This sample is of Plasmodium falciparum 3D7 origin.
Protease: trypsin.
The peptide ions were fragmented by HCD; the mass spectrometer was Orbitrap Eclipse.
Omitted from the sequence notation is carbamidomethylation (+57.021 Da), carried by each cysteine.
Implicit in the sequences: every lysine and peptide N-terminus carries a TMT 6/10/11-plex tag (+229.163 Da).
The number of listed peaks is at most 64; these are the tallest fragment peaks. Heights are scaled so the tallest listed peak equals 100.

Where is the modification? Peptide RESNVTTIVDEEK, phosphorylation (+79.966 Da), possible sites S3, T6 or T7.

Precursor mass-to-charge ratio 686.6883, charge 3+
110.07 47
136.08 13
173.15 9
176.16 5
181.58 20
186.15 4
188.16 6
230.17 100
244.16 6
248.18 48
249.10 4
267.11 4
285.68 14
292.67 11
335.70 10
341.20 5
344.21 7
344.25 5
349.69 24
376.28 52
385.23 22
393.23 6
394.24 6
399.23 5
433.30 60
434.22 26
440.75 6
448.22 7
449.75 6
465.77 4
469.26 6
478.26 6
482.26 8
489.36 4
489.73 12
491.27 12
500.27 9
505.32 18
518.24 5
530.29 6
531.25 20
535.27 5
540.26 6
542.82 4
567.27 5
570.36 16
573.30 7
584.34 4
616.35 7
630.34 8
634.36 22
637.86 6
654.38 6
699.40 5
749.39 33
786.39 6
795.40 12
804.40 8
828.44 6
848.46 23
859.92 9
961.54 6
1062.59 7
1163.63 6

What is seen for b(5)^2 at 448.22 and y(8) at 1163.63 fits S3 and does not fit T6. S3 accounts for b(5)^2 at 448.22, y(7) at 1062.59 and y(8) at 1163.63, which T7 cannot do. Modified at S3: RES(+79.97)NVTTIVDEEK.

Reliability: 99%
Peak annotations: 230.17 -> intact tag; 292.67 -> b(3)-H3PO4^2; 349.69 -> b(4)-H3PO4^2; 376.28 -> y(1); 399.23 -> b(5)-H3PO4^2; 448.22 -> b(5)^2; 449.75 -> b(6)-H3PO4^2; 489.73 -> b(6)-H2O^2; 500.27 -> b(7)-H3PO4^2; 505.32 -> y(2); 540.26 -> b(7)-H2O^2; 584.34 -> b(3)-H3PO4; 616.35 -> y(3)-H2O; 634.36 -> y(3); 749.39 -> y(4); 848.46 -> y(5); 961.54 -> y(6); 1062.59 -> y(7); 1163.63 -> y(8)